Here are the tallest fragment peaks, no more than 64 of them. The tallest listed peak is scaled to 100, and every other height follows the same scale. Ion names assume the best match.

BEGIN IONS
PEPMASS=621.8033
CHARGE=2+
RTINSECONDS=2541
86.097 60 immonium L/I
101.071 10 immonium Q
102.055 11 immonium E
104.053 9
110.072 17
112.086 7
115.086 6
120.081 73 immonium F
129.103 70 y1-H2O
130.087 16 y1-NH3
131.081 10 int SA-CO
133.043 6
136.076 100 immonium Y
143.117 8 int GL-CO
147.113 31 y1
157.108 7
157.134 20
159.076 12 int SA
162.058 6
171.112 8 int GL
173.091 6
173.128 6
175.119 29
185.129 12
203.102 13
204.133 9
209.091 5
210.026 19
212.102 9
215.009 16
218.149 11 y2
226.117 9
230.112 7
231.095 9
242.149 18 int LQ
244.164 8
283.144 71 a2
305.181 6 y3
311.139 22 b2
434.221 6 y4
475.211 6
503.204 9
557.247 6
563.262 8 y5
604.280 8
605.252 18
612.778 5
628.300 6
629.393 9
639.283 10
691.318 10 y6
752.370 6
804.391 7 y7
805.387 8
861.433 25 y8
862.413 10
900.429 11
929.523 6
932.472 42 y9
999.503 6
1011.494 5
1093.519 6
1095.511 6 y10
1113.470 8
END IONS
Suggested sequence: FYAGLQEESAK (very high)
Calculated monoisotopic mass: 1241.5928 Da
Precursor mass error: -0.6 ppm
Intensity explained: 63%
Bonds covered: 10 of 10
Source protein: transketolase (Esi_0198_0021, D8LHQ1)
Residues: 300-310
Taxon: Ectocarpus siliculosus
Precursor neutral mass: 1241.592 Da
Stretches of unproven order: none

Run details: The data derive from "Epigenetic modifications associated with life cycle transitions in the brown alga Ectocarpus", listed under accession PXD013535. The sample originates from Ectocarpus siliculosus. Sample conditions: strain: Ec32; material: histones from isolated nuclei; extract: acid-extracted histones, SDS-PAGE gel band, protease digest. Proteolysis was carried out with trypsin. The mass spectrometer used was Q Exactive HF-X, with HCD as the fragmentation method.